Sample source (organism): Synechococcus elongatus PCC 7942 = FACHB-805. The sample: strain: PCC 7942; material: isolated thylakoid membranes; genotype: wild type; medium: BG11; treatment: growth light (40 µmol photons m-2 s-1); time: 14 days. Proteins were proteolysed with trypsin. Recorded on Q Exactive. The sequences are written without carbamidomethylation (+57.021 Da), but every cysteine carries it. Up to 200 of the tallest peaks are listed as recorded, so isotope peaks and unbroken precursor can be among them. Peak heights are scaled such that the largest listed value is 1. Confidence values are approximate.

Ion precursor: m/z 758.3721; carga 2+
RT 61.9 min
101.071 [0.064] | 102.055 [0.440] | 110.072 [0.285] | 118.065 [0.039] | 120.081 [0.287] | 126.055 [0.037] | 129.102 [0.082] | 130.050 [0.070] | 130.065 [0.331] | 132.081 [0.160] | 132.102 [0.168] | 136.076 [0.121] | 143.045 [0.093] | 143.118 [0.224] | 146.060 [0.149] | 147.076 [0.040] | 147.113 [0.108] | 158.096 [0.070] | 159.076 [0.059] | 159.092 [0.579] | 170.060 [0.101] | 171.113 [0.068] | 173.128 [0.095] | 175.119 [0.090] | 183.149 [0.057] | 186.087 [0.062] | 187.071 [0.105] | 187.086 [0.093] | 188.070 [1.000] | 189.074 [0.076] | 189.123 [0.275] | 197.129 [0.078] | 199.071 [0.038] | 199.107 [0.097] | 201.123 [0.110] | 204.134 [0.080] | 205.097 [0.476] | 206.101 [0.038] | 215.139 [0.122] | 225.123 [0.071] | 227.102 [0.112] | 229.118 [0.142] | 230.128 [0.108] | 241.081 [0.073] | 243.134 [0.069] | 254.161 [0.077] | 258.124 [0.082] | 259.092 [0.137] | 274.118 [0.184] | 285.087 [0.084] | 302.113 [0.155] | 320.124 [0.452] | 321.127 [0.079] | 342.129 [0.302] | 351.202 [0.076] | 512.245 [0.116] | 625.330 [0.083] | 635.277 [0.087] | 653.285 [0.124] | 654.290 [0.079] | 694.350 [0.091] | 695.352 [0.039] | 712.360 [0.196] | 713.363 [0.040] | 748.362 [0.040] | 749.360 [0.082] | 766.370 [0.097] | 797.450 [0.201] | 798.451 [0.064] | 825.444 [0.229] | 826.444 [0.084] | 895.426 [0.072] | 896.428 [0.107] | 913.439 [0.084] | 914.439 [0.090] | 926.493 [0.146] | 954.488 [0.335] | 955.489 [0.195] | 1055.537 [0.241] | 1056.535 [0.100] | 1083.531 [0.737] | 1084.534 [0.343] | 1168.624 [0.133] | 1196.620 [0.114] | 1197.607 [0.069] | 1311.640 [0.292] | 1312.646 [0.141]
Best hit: RPEEISIEEIDW [0.99]
Mods: none | Formula: C67H102N16O24 | Precursor mass error: +2.9 ppm | Intensity explained: 47% | Bonds covered: 9 of 11 | Taxon: Synechococcus elongatus | Neutral mass: 1514.730 Da | Termini: one end was not made by the enzyme
Peak annotations: immonium E 102.055, immonium W 159.092, y1-18 187.086, y1 205.097, y1 13C 206.101, b2 254.161, y2-18 302.113, y2 320.124, y2 13C 321.127, b4 512.245, b5 625.330, b6-18 694.350, b6-18 13C 695.352, b6 712.360, b6 13C 713.363, precursor-18^2 749.360, a7 797.450, a7 13C 798.451, b7 825.444, b7 13C 826.444, a8 926.493, b8 954.488, b8 13C 955.489, a9 1055.537, a9 13C 1056.535, b9 1083.531, b9 13C 1084.534, a10 1168.624, b10 1196.620, b11 1311.640, b11 13C 1312.646